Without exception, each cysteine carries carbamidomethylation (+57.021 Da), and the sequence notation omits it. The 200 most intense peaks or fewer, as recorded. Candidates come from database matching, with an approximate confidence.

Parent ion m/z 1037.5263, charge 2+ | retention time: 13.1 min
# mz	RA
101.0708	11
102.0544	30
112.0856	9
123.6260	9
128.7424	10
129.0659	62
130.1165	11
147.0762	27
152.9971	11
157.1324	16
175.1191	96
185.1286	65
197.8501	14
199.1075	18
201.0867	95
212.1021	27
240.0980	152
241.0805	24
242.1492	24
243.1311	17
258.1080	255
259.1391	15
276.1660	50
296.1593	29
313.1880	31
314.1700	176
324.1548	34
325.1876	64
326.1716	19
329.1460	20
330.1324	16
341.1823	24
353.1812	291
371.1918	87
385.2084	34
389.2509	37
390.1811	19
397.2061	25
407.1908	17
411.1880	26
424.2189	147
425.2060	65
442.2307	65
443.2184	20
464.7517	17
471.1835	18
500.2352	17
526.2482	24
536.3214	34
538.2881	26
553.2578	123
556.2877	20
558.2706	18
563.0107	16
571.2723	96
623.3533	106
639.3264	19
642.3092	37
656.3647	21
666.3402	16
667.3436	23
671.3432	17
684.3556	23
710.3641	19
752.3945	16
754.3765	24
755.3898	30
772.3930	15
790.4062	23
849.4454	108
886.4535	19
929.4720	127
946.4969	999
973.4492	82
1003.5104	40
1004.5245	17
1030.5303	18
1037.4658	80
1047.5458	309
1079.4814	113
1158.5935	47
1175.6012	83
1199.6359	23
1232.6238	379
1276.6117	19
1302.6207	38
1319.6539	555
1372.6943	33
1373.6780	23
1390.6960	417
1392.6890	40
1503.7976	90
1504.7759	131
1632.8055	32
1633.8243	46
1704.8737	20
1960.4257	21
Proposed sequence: EQLAELASGQTPPESFLTR - secure, 99%
Chemical formula: C90H144N24O32
Explained intensity: 78%
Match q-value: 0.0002
Observed mass: 2073.038 Da
Order not fixed by the main ion series: E1-Q2
Peak labels: 175.1191 y1+ +R, 276.1660 y2+ +T, 389.2509 y3+ +L, 536.3214 y4+ +F, 623.3533 y5+ +S, 752.3945 y6+ +E, 849.4454 y7+ +P, 946.4969 y8+ +P, 1047.5458 y9+ +T, 1175.6012 y10+ +Q, 1232.6238 y11+ +G, 1319.6539 y12+ +S, 1390.6960 y13+ +A, 1632.8055 y15+ +EL, 258.1080 b2+ +EQ, 371.1918 b3+ +L, 442.2307 b4+ +A, 571.2723 b5+ +E, 684.3556 b6+ +L, 755.3898 b7+ +A, 259.1391 y2-NH3+, 929.4720 y8-NH3+, 1030.5303 y9-NH3+, 1302.6207 y12-NH3+, 1372.6943 y13-H2O+, 1373.6780 y13-NH3+, 240.0980 b2-H2O+, 241.0805 b2-NH3+, 353.1812 b3-H2O+, 424.2189 b4-H2O+, 425.2060 b4-NH3+, 553.2578 b5-H2O+, 666.3402 b6-H2O+, 102.0544 a1+, 656.3647 a6+, 157.1324 int LA-CO, 185.1286 int LA, 199.1075 int TP, 201.0867 int AE, 242.1492 int QL, 296.1593 int TPP, 313.1880 int QLA, 314.1700 int LAE, 324.1548 int PPE, 385.2084 int AELA, 411.1880 int PPES, 671.3432 int PPESFL, 101.0708 Imm-Q, 112.0856 Imm-R-NH3

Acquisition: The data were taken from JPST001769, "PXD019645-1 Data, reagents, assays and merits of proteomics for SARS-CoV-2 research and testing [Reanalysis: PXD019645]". Protease used: trypsin. Instrument for these spectra: Orbitrap Fusion Lumos.